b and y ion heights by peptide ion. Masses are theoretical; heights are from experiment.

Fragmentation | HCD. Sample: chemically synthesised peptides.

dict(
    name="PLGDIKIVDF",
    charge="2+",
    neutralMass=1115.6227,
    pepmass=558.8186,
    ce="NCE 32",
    data=[(166.0863, 100, "y1"), (211.1441, 67, "b2"), (268.1656, 10, "b3"), (281.1132, 52, "y2"), (369.2314, 16, "b7^2"), (383.1925, 47, "b4"), (476.2791, 24, "b9^2"), (496.2766, 43, "b5"), (621.3607, 25, "y5"), (624.3715, 28, "b6"), (734.4447, 26, "y6"), (737.4556, 25, "b7"), (836.5240, 23, "b8"), (906.4931, 74, "y8"), (1019.5771, 37, "y9")]
)

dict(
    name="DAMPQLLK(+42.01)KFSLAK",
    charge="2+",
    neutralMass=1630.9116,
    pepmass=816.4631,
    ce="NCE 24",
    data=[(147.1128, 3, "y1"), (187.0713, 3, "b2"), (218.1499, 4, "y2"), (318.1118, 3, "b3"), (331.2340, 2, "y3"), (418.2660, 3, "y4"), (565.3344, 3, "y5"), (651.3497, 2, "b11^2"), (656.3073, 3, "b6"), (657.9108, 100, "y11^2"), (693.4294, 4, "y6"), (723.4311, 14, "y12^2"), (743.4103, 2, "b13^2"), (758.9496, 10, "y13^2"), (769.3913, 3, "b7"), (863.5349, 6, "y7"), (939.4968, 3, "b8"), (976.6190, 6, "y8"), (1089.7030, 4, "y9"), (1214.6602, 2, "b10"), (1217.7616, 2, "y10"), (1301.6923, 1, "b11"), (1314.8143, 16, "y11"), (1414.7762, 2, "b12"), (1485.8134, 2, "b13")]
)

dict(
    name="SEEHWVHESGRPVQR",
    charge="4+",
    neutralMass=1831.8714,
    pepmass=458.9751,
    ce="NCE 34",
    data=[(175.1190, 25, "y1"), (217.0819, 35, "b2"), (250.1530, 6, "y4^2"), (303.1775, 7, "y2"), (346.1245, 2, "b3"), (355.8564, 42, "y9^3"), (356.7143, 6, "y6^2"), (388.8793, 6, "y10^3"), (400.2303, 68, "y7^2"), (402.2459, 3, "y3"), (450.9057, 12, "y11^3"), (453.1987, 15, "b7^2"), (464.7516, 100, "y8^2"), (483.1834, 11, "b4"), (496.5920, 46, "y12^3"), (499.2987, 30, "y4"), (517.7200, 1, "b8^2"), (533.2811, 91, "y9^2"), (539.6062, 11, "y13^3"), (582.6204, 4, "y14^3"), (582.8152, 65, "y10^2"), (669.2627, 8, "b5"), (675.8549, 74, "y11^2"), (744.3843, 2, "y12^2"), (768.3311, 5, "b6")]
)

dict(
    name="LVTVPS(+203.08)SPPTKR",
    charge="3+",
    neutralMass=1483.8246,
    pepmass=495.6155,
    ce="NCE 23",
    data=[(175.1190, 1, "y1"), (213.1598, 52, "b2"), (314.2074, 17, "b3"), (413.2758, 6, "b4"), (536.7853, 100, "y8^2"), (586.3195, 13, "y9^2"), (598.3671, 4, "y5"), (636.8433, 93, "y10^2"), (685.3992, 2, "y6"), (686.3776, 7, "y11^2"), (1072.5634, 7, "y8")]
)